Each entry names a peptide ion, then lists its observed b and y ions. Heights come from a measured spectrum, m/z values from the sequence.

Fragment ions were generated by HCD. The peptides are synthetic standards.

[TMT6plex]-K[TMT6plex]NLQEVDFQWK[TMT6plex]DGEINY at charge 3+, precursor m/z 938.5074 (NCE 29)
296.124   16 (y2)
351.239   4 (b2 2+)
407.781   9 (b3 2+)
409.208   9 (y3)
471.810   14 (b4 2+)
536.332   35 (b5 2+)
585.866   32 (b6 2+)
587.428   6 (b1)
643.379   100 (b7 2+)
716.914   30 (b8 2+)
780.943   57 (b9 2+)
873.983   18 (b10 2+)
1052.612   12 (b11 2+)
1067.557   16 (y7)
1071.656   5 (b5)
1110.125   13 (b12 2+)
1203.157   30 (b14 2+)
1253.636   17 (y8)
1259.699   15 (b15 2+)
1285.752   8 (b7)
1528.763   8 (y10)

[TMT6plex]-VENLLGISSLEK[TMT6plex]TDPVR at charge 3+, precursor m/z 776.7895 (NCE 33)
175.119   15 (y1)
329.239   6 (b1)
371.240   100 (y3)
458.281   5 (b2)
472.790   5 (y6 2+)
572.324   5 (b3)
587.315   1 (y5)
637.369   1 (y9 2+)
680.885   3 (y10 2+)
685.408   8 (b4)
765.938   3 (y12 2+)
798.492   6 (b5)
822.480   3 (y13 2+)
855.514   8 (b6)
871.527   3 (b12 2+)
879.022   1 (y14 2+)
922.051   2 (b13 2+)
936.044   2 (y15 2+)
944.573   2 (y6)
968.598   3 (b7)
979.564   78 (b14 2+)
1000.565   4 (y16 2+)
1055.630   1 (b8)
1073.615   1 (y7)
1077.625   5 (b16 2+)
1273.731   2 (y9)
1360.763   2 (y10)
1384.788   1 (b11)
1530.869   1 (y12)

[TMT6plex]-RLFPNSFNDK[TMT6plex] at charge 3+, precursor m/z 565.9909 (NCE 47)
193.639   44 (b1 2+)
250.181   10 (b2 2+)
323.716   13 (b3 2+)
372.242   22 (b4 2+)
376.276   100 (y1)
386.271   37 (b1)
429.263   36 (b5 2+)
472.779   10 (b6 2+)
491.303   34 (y2)
499.355   12 (b2)
546.314   4 (b7 2+)
605.346   37 (y3)
646.424   13 (b3)
660.849   3 (b9 2+)
752.414   8 (y4)
839.446   5 (y5)
857.519   8 (b5)
944.552   4 (b6)
953.489   2 (y6)
1050.542   1 (y7)
1320.690   2 (b9)

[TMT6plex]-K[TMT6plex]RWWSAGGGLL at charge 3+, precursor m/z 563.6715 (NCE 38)
132.102   20 (y1)
245.186   4 (y2)
372.268   1 (b2 2+)
558.348   2 (b4 2+)
601.864   3 (b5 2+)
637.382   2 (b6 2+)
665.893   4 (b7 2+)
694.404   15 (b8 2+)
722.914   100 (b9 2+)
779.456   10 (b10 2+)

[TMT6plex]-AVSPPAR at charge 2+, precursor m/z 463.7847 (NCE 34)
175.119   80 (y1)
246.156   2 (y2)
301.207   34 (b1)
343.209   2 (y3)
400.276   32 (b2)
440.262   21 (y4)
487.308   100 (b3)
527.294   23 (y5)
584.361   4 (b4)
626.362   26 (y6)
752.450   30 (b6)

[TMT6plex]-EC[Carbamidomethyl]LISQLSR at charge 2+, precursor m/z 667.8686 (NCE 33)
175.119   100 (y1)
359.213   75 (b1)
519.243   25 (b2)
590.326   25 (y5)
632.328   75 (b3)
745.412   50 (b4)
960.502   25 (b6)
976.524   25 (y8)

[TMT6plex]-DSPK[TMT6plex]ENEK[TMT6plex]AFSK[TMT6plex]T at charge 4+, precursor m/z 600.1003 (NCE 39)
120.066   6 (y1)
345.197   100 (b1)
432.229   34 (b2)
443.774   13 (b4 2+)
477.323   13 (y2)
508.295   19 (b5 2+)
539.313   15 (b8 3+)
562.992   13 (b9 3+)
564.355   30 (y3)
565.316   13 (b6 2+)
570.363   30 (y6 2+)
612.015   11 (b10 3+)
629.838   17 (b7 2+)
634.884   6 (y7 2+)
641.026   11 (b11 3+)
656.057   17 (y11 3+)
685.068   45 (y12 3+)
691.906   11 (y8 2+)
711.424   23 (y4)
756.427   9 (y9 2+)
782.461   21 (y5)
983.582   6 (y11 2+)

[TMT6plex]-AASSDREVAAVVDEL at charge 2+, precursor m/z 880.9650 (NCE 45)
132.102   18 (y1)
301.207   88 (b1)
372.244   57 (b2)
459.276   49 (b3)
473.743   40 (b7 2+)
523.277   34 (b8 2+)
546.308   40 (b4)
558.796   74 (b9 2+)
594.315   71 (b10 2+)
643.849   15 (b11 2+)
661.335   100 (b5)
693.383   4 (b12 2+)
750.896   9 (b13 2+)
817.437   6 (b6)
946.479   6 (b7)
1100.595   19 (y10)
1116.585   7 (b9)
1187.622   10 (b10)
1286.690   6 (b11)